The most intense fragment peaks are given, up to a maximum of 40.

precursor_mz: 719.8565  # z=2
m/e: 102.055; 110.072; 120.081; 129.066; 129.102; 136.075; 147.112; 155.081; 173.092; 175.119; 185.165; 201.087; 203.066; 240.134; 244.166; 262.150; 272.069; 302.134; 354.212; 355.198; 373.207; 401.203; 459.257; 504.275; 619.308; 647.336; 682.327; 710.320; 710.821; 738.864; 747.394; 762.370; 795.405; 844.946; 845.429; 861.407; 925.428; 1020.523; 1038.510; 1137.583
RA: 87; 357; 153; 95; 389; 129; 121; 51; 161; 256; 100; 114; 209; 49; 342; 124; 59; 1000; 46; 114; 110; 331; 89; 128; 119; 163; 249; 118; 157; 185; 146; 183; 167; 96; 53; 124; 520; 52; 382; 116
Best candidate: SDVVIYDSTSQPK
ID confidence: 99%
Elemental formula: C62H99N15O24
Precursor error: -0.2 ppm
Bond coverage: 9 of 12
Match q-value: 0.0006
Termini: one end was not made by the enzyme
Order not shown by the fragments: S1-D2, S8-T9, S10-Q11
Assigned peaks: 129.10 (y1-H2O); 136.08 (Y immonium); 147.11 (y1); 203.07 (b2); 244.17 (y2); 302.13 (b3); 354.21 (y3-H2O); 355.20 (y3-NH3); 373.21 (a4); 401.20 (b4); 459.26 (y4); 647.34 (y6); 762.37 (y7); 861.41 (b8-H2O); 925.43 (y8); 1038.51 (y9); 1137.58 (y10)

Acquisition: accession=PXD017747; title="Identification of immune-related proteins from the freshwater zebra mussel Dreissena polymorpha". Sample source (organism): Dreissena polymorpha. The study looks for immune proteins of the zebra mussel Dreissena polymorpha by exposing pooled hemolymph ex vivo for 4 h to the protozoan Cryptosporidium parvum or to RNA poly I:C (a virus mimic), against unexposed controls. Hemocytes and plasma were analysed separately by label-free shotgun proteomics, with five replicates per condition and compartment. Protease for the digest: trypsin. The mass spectrometer used for acquisition was Q Exactive HF.